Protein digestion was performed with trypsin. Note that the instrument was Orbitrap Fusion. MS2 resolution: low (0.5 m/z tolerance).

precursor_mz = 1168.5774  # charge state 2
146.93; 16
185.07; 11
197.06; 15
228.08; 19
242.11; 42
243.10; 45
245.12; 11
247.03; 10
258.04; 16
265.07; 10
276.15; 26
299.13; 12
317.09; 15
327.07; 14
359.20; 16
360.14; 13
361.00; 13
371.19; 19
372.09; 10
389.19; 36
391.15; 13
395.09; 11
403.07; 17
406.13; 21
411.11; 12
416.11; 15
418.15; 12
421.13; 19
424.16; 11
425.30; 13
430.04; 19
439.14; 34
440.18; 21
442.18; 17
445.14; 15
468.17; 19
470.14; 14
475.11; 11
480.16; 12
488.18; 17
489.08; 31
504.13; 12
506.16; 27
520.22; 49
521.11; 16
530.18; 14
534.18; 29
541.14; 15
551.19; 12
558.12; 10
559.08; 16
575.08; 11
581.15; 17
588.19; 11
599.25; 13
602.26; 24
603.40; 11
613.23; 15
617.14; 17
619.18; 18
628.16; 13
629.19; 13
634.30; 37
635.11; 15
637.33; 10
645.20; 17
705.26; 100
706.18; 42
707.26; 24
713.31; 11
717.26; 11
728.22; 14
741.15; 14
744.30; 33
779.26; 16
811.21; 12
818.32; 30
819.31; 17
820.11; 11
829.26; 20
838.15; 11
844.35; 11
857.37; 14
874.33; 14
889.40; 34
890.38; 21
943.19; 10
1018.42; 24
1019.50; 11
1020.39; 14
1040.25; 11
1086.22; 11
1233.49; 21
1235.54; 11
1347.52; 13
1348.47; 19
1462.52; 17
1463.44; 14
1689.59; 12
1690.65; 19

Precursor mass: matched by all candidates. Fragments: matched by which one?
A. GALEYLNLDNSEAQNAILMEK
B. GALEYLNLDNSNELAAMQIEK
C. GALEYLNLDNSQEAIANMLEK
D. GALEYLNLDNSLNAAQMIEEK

The answer is C, GALEYLNLDNSQEAIANMLEK.

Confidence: almost certain
Identified fragments: 146.93 [y1], 242.11 [b3], 258.04 [y2-H2O], 276.15 [y2], 371.19 [b4 or y3-H2O], 389.19 [y3], 506.16 [a5], 520.22 [y4], 521.11 [y4+i], 534.18 [b5], 619.18 [a6], 634.30 [y5], 635.11 [y5+i], 705.26 [y6], 706.18 [y6+i], 744.30 [b7-NH3], 818.32 [y7], 819.31 [y7+i], 857.37 [b8-NH3], 874.33 [b8], 889.40 [y8], 890.38 [y8+i], 1018.42 [y9], 1019.50 [y9+i], 1233.49 [y11], 1347.52 [y12], 1462.52 [y13], 1463.44 [y13+i]